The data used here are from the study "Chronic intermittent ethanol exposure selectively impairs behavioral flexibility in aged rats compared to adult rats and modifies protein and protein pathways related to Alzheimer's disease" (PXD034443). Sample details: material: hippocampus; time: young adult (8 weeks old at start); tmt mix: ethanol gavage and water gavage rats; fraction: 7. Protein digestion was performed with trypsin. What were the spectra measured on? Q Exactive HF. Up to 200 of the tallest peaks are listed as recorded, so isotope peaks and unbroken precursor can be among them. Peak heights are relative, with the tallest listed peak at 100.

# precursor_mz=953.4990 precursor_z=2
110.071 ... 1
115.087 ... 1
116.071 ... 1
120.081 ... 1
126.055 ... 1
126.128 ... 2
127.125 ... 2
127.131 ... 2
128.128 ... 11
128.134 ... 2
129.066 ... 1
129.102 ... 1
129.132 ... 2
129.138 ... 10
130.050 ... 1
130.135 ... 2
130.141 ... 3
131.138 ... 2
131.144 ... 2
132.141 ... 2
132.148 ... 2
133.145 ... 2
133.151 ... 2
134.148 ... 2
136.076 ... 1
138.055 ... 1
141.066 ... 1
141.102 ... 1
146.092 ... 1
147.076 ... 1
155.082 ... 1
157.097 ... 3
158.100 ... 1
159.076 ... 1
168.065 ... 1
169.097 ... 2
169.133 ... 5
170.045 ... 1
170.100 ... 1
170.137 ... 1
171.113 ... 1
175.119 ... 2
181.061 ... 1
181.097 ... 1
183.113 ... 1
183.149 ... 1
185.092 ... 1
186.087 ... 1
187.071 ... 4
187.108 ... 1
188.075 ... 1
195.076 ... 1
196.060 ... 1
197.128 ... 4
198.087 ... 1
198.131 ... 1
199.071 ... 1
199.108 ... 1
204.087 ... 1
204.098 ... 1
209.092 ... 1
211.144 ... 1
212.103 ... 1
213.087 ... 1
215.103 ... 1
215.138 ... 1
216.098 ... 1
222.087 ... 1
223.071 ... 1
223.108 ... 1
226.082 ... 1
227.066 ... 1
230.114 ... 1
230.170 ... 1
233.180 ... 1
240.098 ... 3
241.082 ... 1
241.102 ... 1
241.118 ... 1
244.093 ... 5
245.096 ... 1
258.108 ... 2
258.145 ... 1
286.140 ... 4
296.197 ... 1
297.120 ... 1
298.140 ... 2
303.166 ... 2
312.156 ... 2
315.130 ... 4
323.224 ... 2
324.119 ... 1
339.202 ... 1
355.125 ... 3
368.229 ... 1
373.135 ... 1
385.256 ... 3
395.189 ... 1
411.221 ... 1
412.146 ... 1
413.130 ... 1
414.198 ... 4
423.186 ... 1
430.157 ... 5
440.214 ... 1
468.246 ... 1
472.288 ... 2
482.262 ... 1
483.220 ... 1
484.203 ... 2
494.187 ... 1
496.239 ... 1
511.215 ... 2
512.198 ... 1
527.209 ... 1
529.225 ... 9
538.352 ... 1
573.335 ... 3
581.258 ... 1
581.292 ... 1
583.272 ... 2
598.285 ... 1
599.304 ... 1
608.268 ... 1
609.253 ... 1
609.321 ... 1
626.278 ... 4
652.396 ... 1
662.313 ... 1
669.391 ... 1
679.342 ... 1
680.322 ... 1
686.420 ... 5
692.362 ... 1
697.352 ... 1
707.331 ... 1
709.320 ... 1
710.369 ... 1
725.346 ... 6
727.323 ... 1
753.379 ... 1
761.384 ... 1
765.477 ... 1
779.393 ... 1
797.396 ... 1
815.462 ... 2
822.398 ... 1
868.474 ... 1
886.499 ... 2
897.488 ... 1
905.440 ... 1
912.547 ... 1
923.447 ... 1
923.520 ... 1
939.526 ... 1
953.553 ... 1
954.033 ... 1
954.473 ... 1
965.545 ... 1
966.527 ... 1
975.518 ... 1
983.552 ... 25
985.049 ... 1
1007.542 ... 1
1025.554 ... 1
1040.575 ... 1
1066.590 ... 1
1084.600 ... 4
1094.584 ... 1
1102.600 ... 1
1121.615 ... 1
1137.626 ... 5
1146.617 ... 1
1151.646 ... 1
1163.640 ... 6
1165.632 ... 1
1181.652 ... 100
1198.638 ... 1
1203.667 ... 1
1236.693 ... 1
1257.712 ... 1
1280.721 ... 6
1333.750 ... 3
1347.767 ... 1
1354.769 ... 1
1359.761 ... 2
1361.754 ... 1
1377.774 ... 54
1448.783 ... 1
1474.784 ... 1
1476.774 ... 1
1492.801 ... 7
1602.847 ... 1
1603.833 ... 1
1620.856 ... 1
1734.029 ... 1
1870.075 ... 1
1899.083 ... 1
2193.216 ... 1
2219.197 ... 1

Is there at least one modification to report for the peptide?
No, there is none to report.

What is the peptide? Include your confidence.
1. VGEQDPVPTPAELTSPIR (99%)

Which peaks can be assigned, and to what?
126.128 reporter ion; 127.125 reporter ion; 127.131 reporter ion; 128.128 reporter ion; 128.134 reporter ion; 129.132 reporter ion; 129.138 reporter ion; 130.135 reporter ion; 130.141 reporter ion; 131.138 reporter ion; 131.144 reporter ion; 132.141 reporter ion; 132.148 reporter ion; 133.145 reporter ion; 133.151 reporter ion; 134.148 reporter ion; 141.102 internal-PA-CO; 157.097 b2; 158.100 b2 13C; 159.076 internal-GE-CO; 169.097 internal-PA; 169.133 internal-PV-CO; 170.100 internal-PA 13C; 170.137 internal-PV-CO 13C; 171.113 internal-PT-CO; 175.119 y1; 181.097 internal-PT-H2O; 183.149 internal-PI-CO; 185.092 internal-SP; 187.071 internal-GE; 188.075 internal-GE 13C; 197.128 internal-PV; 198.131 internal-PV 13C; 199.108 internal-PT; 211.144 internal-PI; 213.087 internal-DP; 215.138 internal-LT; 216.098 internal-QD-CO; 230.114 internal-EQ-CO; 240.098 internal-EQ-H2O; 241.102 internal-EQ-H2O 13C; 244.093 internal-QD; 245.096 internal-QD 13C; 258.108 internal-EQ; 258.145 a3; 286.140 b3; 297.120 internal-GEQ-H2O; 298.140 internal-PAE; 312.156 internal-DPV; 315.130 internal-GEQ; 355.125 internal-EQD-H2O; 368.229 y3-NH3; 373.135 internal-EQD; 385.256 y3; 411.221 internal-PAEL; 414.198 b4; 430.157 internal-GEQD; 440.214 internal-QDPV; 472.288 y4; 496.239 internal-PTPAE; 511.215 b5-H2O; 512.198 b5-NH3; 529.225 b5; 573.335 y5; 598.285 a6; 599.304 internal-PAELTS; 608.268 b6-H2O; 609.253 b6-NH3; 609.321 internal-PTPAEL; 626.278 b6; 669.391 y6-NH3; 686.420 y6; 697.352 a7; 707.331 b7-H2O; 725.346 b7; 815.462 y7; 822.398 b8; 886.499 y8; 905.440 b9-H2O; 923.447 b9; 965.545 y9-H2O; 966.527 y9-NH3; 983.552 y9; 1066.590 y10-H2O; 1084.600 y10; 1163.640 y11-H2O; 1181.652 y11; 1280.721 y12; 1359.761 y13-H2O; 1377.774 y13; 1474.784 y14-H2O; 1492.801 y14; 1602.847 y15-H2O; 1603.833 y15-NH3; 1620.856 y15

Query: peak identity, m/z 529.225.
mz=529.225; ion=b5; description=the first 5 residues (VGEQD), charge 1+

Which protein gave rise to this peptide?
RCG57450 (rCG_57450, A6JH59), residues 172 to 189; number of other genes with the same peptide: 1.

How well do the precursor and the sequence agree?
m/z (calc) = 953.4995; error = -0.5 ppm.